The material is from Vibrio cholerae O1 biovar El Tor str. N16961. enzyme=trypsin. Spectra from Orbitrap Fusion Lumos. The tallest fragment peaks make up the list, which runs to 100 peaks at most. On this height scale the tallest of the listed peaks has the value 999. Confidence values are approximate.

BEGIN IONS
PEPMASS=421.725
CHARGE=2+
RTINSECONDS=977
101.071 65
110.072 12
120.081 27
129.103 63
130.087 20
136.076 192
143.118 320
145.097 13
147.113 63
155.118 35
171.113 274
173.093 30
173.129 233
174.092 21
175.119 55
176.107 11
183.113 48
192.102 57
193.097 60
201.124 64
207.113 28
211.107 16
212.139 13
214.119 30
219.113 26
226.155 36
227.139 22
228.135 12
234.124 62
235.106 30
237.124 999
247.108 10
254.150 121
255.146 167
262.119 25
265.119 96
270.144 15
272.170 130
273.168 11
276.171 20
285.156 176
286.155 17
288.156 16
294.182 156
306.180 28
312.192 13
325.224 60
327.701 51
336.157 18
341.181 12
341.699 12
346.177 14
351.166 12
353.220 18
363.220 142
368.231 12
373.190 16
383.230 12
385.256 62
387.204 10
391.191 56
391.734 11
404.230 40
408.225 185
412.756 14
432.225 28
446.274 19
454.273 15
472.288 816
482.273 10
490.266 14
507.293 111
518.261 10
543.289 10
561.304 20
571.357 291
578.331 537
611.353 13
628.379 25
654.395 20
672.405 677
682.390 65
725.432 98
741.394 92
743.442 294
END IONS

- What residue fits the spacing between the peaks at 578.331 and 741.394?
  A residue mass of 163.063, that of tyrosine (Y), matches the observed gap of 163.063.

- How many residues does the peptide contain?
  A total of 7 residues.

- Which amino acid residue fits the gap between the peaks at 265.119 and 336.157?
  Gap of 71.038 observed, consistent with residue mass 71.037 for alanine (A).

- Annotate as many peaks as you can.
  120.081: imm. F, 129.103: y1-H2O, 130.087: y1-NH3, 136.076: imm. Y, 147.113: y1, 237.124: a2, 247.108: b2-H2O, 254.150: y4++, 265.119: b2, 276.171: y2-H2O, 285.156: internal AVN, 294.182: y2, 336.157: b3, 408.225: y3, 432.225: internal AVNF, 490.266: y4-NH3, 507.293: y4, 561.304: y5-NH3, 578.331: y5, 741.394: y6

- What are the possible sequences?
  TYAVNFK (confidence 0.99)